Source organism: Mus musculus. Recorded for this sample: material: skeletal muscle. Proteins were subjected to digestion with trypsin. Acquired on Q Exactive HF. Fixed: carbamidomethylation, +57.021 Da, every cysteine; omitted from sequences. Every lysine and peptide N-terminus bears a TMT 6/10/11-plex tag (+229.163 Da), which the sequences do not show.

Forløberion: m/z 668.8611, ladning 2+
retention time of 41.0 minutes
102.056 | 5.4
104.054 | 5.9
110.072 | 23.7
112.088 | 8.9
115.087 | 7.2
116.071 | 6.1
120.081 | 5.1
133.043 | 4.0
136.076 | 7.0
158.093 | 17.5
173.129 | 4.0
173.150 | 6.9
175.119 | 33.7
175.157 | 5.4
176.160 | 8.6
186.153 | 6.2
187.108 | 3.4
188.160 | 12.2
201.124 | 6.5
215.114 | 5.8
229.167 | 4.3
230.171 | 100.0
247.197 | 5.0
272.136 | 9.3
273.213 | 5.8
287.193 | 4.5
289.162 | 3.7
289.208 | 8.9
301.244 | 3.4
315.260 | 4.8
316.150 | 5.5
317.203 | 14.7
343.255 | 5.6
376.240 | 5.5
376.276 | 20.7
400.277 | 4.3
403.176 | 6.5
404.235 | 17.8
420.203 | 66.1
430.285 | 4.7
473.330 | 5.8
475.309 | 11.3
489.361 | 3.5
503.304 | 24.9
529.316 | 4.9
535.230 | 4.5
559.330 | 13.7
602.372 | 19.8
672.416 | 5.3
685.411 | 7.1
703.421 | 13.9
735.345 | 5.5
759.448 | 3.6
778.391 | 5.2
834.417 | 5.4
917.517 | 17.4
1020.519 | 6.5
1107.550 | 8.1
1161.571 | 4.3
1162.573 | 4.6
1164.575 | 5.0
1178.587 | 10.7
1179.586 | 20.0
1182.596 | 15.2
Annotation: 175.119 (y1) | 289.162 (y3) | 420.203 (y4) | 535.230 (y5) | 735.345 (y7) | 834.417 (y8) | 1020.519 (y10) | 317.203 (b1) | 404.235 (b2) | 503.304 (b3) | 602.372 (b4) | 703.421 (b5) | 917.517 (b7) | 158.093 (y1-NH3) | 215.114 (y2-NH3) | 272.136 (y3-NH3) | 403.176 (y4-NH3) | 685.411 (b5-H2O) | 289.208 (a1) | 376.240 (a2) | 475.309 (a3) | 173.129 (internal VT-CO) | 187.108 (internal SV) | 201.124 (internal VT) | 316.150 (internal TVD) | 104.054 (M immonium) | 112.088 (R-NH3 immonium) | 230.171 (intact tag)
ID: SSVVTVDMGGR, 99%
Chemical formula: C52[13C]4H98N15[15N]O19S
Monoisotopic mass: 1335.7019 Da
Explained intensity: 62%
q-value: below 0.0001
From protein: von Willebrand factor A domain-containing protein 8 (Vwa8, Q8CC88)
Residues: 1496-1506
Observed mass: 1335.708 Da
Order not fixed by the main ion series: none